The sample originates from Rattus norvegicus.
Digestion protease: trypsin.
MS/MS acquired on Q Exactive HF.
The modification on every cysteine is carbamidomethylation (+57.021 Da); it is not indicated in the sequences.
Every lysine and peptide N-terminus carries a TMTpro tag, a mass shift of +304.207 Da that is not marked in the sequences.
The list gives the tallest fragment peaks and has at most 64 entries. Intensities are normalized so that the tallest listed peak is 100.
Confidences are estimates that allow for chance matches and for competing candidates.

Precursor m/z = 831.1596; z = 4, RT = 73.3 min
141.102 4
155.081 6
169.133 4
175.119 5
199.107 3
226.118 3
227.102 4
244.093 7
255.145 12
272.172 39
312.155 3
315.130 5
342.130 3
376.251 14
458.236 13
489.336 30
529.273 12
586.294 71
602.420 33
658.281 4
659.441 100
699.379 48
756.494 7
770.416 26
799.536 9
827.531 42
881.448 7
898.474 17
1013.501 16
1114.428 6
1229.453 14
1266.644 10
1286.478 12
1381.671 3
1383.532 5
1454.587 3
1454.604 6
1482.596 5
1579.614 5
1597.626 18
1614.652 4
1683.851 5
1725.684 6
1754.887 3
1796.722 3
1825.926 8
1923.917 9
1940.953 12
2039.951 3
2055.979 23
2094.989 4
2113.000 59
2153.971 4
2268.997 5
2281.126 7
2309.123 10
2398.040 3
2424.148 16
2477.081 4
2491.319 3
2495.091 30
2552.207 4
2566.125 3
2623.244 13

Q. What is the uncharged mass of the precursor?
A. A neutral mass of 3320.609 Da follows from (m/z − 1.00728) × 4.

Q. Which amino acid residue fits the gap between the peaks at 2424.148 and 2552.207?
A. The distance between the peaks is 128.059, which fits the residue mass of glutamine (Q), 128.059.

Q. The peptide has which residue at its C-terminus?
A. Arginine, symbol R.

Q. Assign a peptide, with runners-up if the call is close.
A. {"ALLGPAPEDDDERAADDGPVDQALGAGEPR": "confident, 99%"}

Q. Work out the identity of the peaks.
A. b(4) 659.44 | y(6) 586.29 | b(18) 2113.00 | y(7) 699.38 | b(6) 827.53 | y(2) 272.17 | b(3) 602.42 | y(24) 2495.09 | b(2) 489.34 | y(8) 770.42 | b(17) 2055.98 | y(9) 898.47 | b(21) 2424.15 | y(10) 1013.50 | b(1) 376.25 | y(4) 458.24 | b(23) 2623.24 | b(16) 1940.95 | y(5) 529.27 | y(2)-NH3 255.15 | b(20) 2309.12 | y(13) 1266.64 | a(6) 799.54 | y(19) 1923.92 | b(15) 1825.93 | b(5) 756.49 | y(9)-NH3 881.45 | internal-DQ 244.09 | a(20) 2281.13 | internal-GP 155.08 | y(1) 175.12 | y(22) 2269.00 | internal-DQA 315.13 | b(13) 1683.85 | y(24)-H2O 2477.08 | b(18)-H2O 2094.99 | y(21) 2153.97 | internal-PE 227.10 | b(22) 2552.21 | b(14) 1754.89 | internal-PE-CO 199.11 | internal-PVD 312.16 | internal-PED 342.13 | y(23) 2398.04 | internal-GPA 226.12 | y(25) 2566.13 | y(14) 1381.67

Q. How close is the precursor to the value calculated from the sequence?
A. m/z (calc) = 831.1593; error = +0.3 ppm.

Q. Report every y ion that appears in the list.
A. y1, y2, y4, y5, y6, y7, y8, y9, y10, y13, y14, y19, y21, y22, y23, y24 and y25.

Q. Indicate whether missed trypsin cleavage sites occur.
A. 1, located after R13.